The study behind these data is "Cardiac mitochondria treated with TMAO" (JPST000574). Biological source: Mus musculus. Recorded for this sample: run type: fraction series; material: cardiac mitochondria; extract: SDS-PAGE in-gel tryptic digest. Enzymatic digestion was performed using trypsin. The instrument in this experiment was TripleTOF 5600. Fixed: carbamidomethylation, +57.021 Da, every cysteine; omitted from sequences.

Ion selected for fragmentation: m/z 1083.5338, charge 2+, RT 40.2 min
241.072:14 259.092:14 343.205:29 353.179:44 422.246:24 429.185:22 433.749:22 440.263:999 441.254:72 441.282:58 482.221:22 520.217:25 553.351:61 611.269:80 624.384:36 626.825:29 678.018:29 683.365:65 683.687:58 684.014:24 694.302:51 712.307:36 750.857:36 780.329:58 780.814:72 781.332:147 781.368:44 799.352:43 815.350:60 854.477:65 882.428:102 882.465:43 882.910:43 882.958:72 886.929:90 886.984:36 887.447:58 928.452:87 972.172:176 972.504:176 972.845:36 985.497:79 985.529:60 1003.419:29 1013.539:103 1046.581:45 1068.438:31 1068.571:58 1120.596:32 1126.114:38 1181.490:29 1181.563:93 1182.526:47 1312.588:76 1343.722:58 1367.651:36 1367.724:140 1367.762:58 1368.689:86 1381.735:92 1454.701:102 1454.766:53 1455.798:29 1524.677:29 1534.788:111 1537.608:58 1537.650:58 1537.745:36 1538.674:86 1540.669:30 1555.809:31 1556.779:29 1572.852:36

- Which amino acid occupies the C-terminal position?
  R = arginine.

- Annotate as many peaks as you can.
  y3 +PAR at 343.21 | y4 +P at 440.26 | y5 +L at 553.35 | y6 +A at 624.38 | y8 +TE at 854.48 | y9 +M at 985.53 | y13 at 1367.72 | y15 +TS at 1555.81 | b3 +[Gln->pyro-Glu]-QLQ at 353.18 | b4 +E at 482.22 | b5 +E at 611.27 | b6 +T at 712.31 | b7 +S at 799.35 | b10 +PDG at 1068.44 | b12 +IM at 1312.59 | y12-18^2+ at 626.83 | y15-18 at 1537.75 | b6-18 at 694.30 | b7-18 at 781.33 | b14-18 at 1524.68

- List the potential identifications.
  [Gln->pyro-Glu]-QLQEETSPDGIMTEALPPAR
Chance of being right: 0.99

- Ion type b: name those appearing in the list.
  b3, b4, b5, b6, b7, b10 and b12.